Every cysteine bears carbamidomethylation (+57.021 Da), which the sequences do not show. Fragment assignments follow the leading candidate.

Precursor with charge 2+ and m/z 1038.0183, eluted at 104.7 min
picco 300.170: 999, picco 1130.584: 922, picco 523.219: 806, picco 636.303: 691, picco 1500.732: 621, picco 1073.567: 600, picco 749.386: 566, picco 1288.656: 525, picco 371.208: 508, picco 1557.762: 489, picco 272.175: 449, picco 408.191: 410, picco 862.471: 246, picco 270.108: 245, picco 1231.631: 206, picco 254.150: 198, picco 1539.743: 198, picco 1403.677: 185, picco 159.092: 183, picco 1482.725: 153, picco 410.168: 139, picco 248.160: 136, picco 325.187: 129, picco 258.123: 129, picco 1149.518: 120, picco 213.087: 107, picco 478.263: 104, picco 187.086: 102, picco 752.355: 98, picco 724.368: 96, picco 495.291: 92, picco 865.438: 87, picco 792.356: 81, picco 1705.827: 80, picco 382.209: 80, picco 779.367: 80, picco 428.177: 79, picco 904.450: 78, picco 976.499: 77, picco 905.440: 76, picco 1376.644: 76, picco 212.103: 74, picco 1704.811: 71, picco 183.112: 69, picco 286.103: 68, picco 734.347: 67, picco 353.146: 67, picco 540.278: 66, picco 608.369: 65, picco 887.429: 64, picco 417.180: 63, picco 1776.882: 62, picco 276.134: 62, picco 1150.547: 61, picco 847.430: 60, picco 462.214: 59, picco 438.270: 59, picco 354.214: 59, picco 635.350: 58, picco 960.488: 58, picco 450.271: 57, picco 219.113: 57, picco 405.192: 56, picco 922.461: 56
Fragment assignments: 248.160 -> y2 +TK, 408.191 -> y3 +C, 523.219 -> y4 +D, 636.303 -> y5 +I, 749.386 -> y6 +L, 862.471 -> y7 +L, 1073.567 -> y9 +PN, 1130.584 -> y10 +G, 1231.631 -> y11 +T, 1288.656 -> y12 +G, 1403.677 -> y13 +D, 1500.732 -> y14 +P, 1557.762 -> y15 +G, 1704.811 -> y16 +F, 300.170 -> b2 +IW, 371.208 -> b3 +A, 1482.725 -> y14-H2O, 1539.743 -> y15-H2O, 272.175 -> a2, 212.103 -> int(PN), 213.087 -> int(PD), 219.113 -> int(AF), 258.123 -> int(WA), 270.108 -> int(GPD), 276.134 -> int(AFG), 325.187 -> int(PNL), 382.209 -> int(GPNL), 405.192 -> int(WAF), 417.180 -> int(FGPD), 428.177 -> int(PDGTG), 438.270 -> int(PNLL), 462.214 -> int(WAFG), 159.092 -> immonium W, 1705.827 -> y16 isotope
Candidate: IWAFGPDGTGPNLLIDCTK (99%)
Mods: only the fixed ones; Chemical formula: C94H143N23O28S; Precursor error: +1.3 ppm; Intensity explained: 81%; Bonds covered: 15 of 18; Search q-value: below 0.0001; Observed mass: 2074.022 Da

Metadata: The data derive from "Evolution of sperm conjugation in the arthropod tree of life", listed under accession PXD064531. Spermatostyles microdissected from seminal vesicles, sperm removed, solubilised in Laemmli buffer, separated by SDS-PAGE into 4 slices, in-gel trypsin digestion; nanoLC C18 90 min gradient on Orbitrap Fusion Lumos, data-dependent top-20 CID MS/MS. Sample details: organism: Cuerna striata; material: spermatostyles (pooled from several males); extract: SDS-PAGE gel slice, in-gel tryptic digest; fraction: gel slice 2. Protease for the digest: trypsin. Spectrometer: Orbitrap Fusion Lumos.